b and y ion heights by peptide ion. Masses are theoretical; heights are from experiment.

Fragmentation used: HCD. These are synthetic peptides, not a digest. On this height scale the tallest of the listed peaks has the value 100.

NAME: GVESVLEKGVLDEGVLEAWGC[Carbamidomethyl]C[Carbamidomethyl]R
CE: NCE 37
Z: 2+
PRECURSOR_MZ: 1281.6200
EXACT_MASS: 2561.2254
m/e	abundance	assignment
1336.58	100	y11+
1720.78	84	y15+
809.32	81	y6+
373.17	58	b4+
157.10	50	b2+
1207.53	50	y10+
1051.44	46	y8+
552.20	45	y4+
1451.60	43	y12+
286.14	37	b3+
738.28	34	y5+
899.48	33	b9+
1564.69	33	y13+
175.12	29	y1+
472.24	29	b5+
938.36	29	y7+
1848.87	18	y16+
335.15	15	y2+
1663.76	15	y14+
585.32	13	b6+
924.94	13	y16++
1150.51	13	y9+

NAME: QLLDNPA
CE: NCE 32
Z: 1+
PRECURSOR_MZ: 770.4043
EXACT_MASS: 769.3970
m/e	abundance	assignment
187.11	100	y2+
242.15	55	b2+
355.23	47	b3+
470.26	37	b4+
301.15	29	y3+
584.30	18	b5+

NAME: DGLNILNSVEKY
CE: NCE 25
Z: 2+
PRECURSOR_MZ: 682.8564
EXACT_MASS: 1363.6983
m/e	abundance	assignment
852.45	100	y7+
1079.57	50	y9+
739.36	48	y6+
400.18	47	b4+
513.27	42	b5+
310.18	31	y2+
965.53	31	y8+
286.14	28	b3+
439.22	20	y3+
625.32	19	y5+
626.35	14	b6+
182.08	10	y1+
1055.54	9	b10+
538.29	8	y4+
540.29	6	y9++
596.83	6	y10++
173.06	4	b2+
592.32	4	b11++
827.43	4	b8+
926.49	4	b9+
1183.63	2	b11+

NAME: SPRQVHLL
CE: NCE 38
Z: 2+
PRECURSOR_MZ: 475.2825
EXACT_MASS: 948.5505
m/e	abundance	assignment
568.32	100	b5+
705.38	53	b6+
353.19	40	b6++
469.25	24	b4+
245.19	10	y2+
341.19	10	b3+
132.10	8	y1+
409.74	4	b7++
235.13	3	b4++
382.24	2	y3+

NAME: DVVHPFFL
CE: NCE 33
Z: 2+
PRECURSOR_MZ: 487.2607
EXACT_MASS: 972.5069
m/e	abundance	assignment
451.23	100	b4+
132.10	82	y1+
695.35	77	b6+
523.29	49	y4+
279.17	36	y2+
842.42	30	b7+
215.10	27	b2+
548.28	19	b5+
759.42	14	y6+
314.17	3	b3+
426.24	3	y3+
660.35	3	y5+

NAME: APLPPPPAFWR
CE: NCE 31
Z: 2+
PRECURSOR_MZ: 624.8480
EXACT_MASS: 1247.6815
m/e	abundance	assignment
484.26	100	y8++
967.51	54	y8+
435.73	39	y7++
870.46	39	y7+
387.21	27	y6++
773.41	24	y6+
169.10	22	b2+
1080.60	9	y9+
676.36	8	y5+
282.18	7	b3+
379.23	5	b4+
338.68	3	y5++

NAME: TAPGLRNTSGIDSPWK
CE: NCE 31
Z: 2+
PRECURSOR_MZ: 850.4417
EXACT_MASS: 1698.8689
m/e	abundance	assignment
1183.61	100	b12+
764.40	92	y14++
517.28	86	y4+
430.24	72	y3+
1270.64	54	b13+
333.19	20	y2+
147.11	16	y1+
1068.58	15	b11+
632.30	14	y5+
173.09	10	b2+
799.92	10	y15++
684.35	8	b14++
635.82	6	b13++
889.44	6	y8+
1553.77	6	b15+
802.41	5	y7+
898.47	5	b9+
955.50	5	b10+
1104.53	5	y10+
777.39	3	b15++
596.35	2	b6+
1527.79	2	y14+